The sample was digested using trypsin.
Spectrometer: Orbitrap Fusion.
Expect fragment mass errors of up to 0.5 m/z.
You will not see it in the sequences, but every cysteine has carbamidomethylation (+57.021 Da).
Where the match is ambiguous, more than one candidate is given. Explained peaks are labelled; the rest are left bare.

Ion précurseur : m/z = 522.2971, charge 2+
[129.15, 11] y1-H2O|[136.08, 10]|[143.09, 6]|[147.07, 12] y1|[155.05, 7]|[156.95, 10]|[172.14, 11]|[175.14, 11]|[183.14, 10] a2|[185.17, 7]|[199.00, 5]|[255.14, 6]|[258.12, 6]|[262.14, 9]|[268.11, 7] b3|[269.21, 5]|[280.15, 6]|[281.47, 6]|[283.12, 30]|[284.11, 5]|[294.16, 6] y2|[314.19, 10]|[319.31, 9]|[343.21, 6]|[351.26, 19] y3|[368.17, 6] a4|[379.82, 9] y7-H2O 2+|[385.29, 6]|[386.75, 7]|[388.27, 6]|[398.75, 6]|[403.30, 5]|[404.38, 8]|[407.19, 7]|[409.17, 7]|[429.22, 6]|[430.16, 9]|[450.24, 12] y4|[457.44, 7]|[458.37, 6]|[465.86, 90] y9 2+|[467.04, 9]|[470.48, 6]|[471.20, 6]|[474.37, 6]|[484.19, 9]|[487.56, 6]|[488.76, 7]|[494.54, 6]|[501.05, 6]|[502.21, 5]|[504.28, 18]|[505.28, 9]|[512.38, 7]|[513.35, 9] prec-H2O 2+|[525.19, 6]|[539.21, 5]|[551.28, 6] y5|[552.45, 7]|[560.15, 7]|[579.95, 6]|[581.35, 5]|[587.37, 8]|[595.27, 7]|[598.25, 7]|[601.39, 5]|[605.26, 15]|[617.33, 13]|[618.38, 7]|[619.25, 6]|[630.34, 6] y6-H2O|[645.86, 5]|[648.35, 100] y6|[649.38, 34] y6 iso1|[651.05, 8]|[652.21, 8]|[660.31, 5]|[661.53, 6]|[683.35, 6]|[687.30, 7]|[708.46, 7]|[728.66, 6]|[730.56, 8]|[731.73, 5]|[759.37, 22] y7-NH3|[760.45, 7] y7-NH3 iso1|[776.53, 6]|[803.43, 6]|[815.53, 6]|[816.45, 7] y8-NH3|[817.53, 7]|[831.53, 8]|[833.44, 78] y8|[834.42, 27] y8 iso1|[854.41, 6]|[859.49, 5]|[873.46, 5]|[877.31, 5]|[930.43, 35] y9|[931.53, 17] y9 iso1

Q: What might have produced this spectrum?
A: LPGQPTVGFK - confident, 99%